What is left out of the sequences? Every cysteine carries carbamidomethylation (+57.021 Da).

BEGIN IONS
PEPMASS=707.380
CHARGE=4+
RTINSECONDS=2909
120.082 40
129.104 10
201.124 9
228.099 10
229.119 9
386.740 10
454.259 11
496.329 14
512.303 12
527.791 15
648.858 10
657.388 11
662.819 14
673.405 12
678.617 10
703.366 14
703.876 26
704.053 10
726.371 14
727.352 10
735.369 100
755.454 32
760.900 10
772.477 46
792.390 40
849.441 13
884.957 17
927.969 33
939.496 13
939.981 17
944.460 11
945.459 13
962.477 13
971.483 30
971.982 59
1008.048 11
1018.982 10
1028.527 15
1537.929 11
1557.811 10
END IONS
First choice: QGKIVFVLSSALNPWNKEM(ox)GDHLVK [90%]
Molecular formula: C128H204N34O36S; Theoretical neutral mass: 2825.4898 Da; Bonds covered: 8 of 24; From protein: 4-hydroxyphenylpyruvate dioxygenase (HPD, P32754); Measured neutral mass: 2825.491 Da; Order not fixed by the main ion series: Q1-F6, S10-L12, P14-K17, E18-D21, H22-K25
Assigned peaks: {"735.369": "y12^2+", "971.982": "y17^2+ 13C", "772.477": "b7", "792.390": "y13^2+", "120.082": "Imm-F", "927.969": "y16^2+", "755.454": "b7-NH3", "971.483": "y17^2+", "496.329": "y4", "726.371": "y12-H2O^2+", "703.366": "y12-CH4SO^2+", "945.459": "y8 13C", "962.477": "y17-H2O^2+", "673.405": "b6", "944.460": "y8", "129.104": "y1-H2O", "386.740": "b7^2+", "201.124": "internal LS"}

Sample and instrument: This one is from Homo sapiens. Cleavage enzyme: trypsin. Dissociation method: HCD.